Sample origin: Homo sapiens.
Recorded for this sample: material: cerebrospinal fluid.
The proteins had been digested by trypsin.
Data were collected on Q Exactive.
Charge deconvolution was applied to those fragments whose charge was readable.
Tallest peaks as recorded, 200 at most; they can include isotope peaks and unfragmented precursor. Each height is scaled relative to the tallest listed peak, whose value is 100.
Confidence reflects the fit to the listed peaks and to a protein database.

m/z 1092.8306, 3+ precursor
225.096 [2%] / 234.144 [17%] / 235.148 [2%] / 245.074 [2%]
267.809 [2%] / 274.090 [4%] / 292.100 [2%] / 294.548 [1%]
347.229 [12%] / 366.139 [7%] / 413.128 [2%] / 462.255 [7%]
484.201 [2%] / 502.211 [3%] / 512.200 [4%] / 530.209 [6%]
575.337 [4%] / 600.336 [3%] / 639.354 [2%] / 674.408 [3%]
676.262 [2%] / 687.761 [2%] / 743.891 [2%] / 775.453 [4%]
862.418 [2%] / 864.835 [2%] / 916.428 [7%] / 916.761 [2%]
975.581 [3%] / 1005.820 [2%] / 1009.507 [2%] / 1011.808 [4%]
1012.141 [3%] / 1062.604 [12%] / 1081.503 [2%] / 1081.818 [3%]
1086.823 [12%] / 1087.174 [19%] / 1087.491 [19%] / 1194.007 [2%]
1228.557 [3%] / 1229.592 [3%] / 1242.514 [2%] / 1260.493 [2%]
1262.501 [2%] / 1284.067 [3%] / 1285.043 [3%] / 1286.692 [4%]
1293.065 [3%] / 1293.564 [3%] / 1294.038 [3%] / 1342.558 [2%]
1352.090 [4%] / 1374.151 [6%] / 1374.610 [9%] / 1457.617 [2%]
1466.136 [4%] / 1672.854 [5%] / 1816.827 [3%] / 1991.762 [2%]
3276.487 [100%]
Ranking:
1) EDEGVYQC[+57.0215]HAANMVGEAESHSTVTVLDLSK (99%)
Monoisotopic mass: 3275.4711 Da | Matched intensity: 61% | Backbone bonds with an ion: 16 of 29 | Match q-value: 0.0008 | From protein: Insulin-like growth factor-binding protein-like 1 (IGFBPL1, Q8WX77) | Position in protein: 236-265 | Observed mass: 3275.470 Da | Residues whose order the peaks leave open: E1-D2, E3-V5, Y6-A11, M13-V14, G15-E16, A17-E18, T22-V23, S29-K30
Ions assigned:
precursor: 3276.487
y2: 234.144
y3: 347.229
precursor-H2O(3+): 1086.823
y10: 1062.604
y4: 462.255
y25(2+): 1374.151
b5: 530.209
y16: 1672.854
y7: 775.453
b5-H2O: 512.200
y12: 1286.692
y5: 575.337
a5: 502.211
y9: 975.581
y11(2+): 600.336
y6: 674.408
b25-H2O(2+): 1342.558
b4-H2O: 413.128
b11: 1260.493
y14(2+): 743.891
b23-H2O(2+): 1242.514
b2: 245.074
b12(2+): 687.761
y2 iso1: 235.148